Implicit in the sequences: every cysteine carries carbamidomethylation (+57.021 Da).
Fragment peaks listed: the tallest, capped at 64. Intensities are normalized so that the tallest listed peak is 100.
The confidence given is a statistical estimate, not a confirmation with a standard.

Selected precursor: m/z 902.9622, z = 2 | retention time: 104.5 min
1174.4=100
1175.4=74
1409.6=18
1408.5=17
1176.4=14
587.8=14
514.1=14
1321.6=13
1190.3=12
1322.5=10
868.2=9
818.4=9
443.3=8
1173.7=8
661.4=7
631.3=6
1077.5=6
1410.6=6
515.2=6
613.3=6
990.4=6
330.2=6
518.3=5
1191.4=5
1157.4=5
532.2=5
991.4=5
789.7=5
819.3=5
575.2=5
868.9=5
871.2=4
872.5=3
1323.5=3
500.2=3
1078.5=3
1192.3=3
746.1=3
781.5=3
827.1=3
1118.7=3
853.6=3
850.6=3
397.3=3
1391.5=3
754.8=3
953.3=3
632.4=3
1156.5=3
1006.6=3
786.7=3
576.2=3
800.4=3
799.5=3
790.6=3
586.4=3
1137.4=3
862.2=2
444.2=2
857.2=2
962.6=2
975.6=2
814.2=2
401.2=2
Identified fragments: 397.3 (b4+); 575.2 (y4+); 587.8 (y10++); 613.3 (b6-H2O+); 631.3 (b6+); 632.4 (b6+ 13C); 800.4 (y6-H2O+); 818.4 (y6+); 819.3 (y6+ 13C); 990.4 (y8+); 1077.5 (y9+); 1078.5 (y9+ 13C); 1156.5 (y10-H2O+); 1157.4 (y10-NH3+); 1174.4 (y10+); 1175.4 (y10+ 13C); 1321.6 (y11+); 1322.5 (y11+ 13C); 1391.5 (y12-NH3+); 1408.5 (y12+); 1409.6 (y12+ 13C)
Possible peptides:
* IIAVSFPSTANEENFR[Label:13C(6)15N(4)] (0.99)
Chemical formula: C74[13C]6H123N17[15N]4O26 | Calculated monoisotopic mass: 1803.9031 Da | Precursor mass error: +3.7 ppm | Share of listed intensity explained: 62% | Cleavages seen: 7 of 15 | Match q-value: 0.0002 | Protein's organism: Homo sapiens

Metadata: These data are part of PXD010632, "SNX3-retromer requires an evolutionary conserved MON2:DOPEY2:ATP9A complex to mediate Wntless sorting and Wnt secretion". This one is from Homo sapiens. SILAC-labelled (light/medium/heavy) RPE-1 cells lysed in NP40 buffer; GFP nanotrap immunoisolation; pooled beads eluted in LDS buffer; SDS-PAGE separation; LC-MS/MS on LTQ Orbitrap Velos. The sample: strain: RPE-1; material: cell lysate; extract: GFP nanotrap immunoprecipitation; silac channels: GFP (light), GFP-SNX3 (medium), GFP-SNX12 (heavy). Digestion enzyme: trypsin. The measurements used LTQ Orbitrap Velos as the mass spectrometer and CID for fragmentation. Fragment tolerance: 0.5 m/z.